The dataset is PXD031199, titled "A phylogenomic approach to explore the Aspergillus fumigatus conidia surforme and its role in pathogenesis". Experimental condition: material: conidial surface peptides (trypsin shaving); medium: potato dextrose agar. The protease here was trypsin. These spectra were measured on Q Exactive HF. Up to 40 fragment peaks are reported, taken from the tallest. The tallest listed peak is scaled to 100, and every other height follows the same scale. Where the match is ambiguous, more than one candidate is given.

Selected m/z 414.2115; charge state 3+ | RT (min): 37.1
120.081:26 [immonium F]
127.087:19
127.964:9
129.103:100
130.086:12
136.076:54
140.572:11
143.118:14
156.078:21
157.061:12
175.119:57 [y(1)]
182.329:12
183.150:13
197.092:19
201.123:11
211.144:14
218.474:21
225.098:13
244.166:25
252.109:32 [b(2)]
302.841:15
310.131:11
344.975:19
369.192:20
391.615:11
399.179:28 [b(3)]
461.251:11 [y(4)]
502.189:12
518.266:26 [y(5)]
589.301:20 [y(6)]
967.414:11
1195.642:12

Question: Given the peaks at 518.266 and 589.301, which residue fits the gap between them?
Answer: Peak-to-peak difference 71.035; matches alanine (A), residue mass 71.037.

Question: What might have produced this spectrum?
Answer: NHFPGVAGQGTR (0.99)

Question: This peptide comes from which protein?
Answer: Transglycosylase SLT domain-containing protein (Aud_004937, A0A8E0UWL1, Aspergillus udagawae), residues 105 to 116 (not unique: other genes encoding it, 6).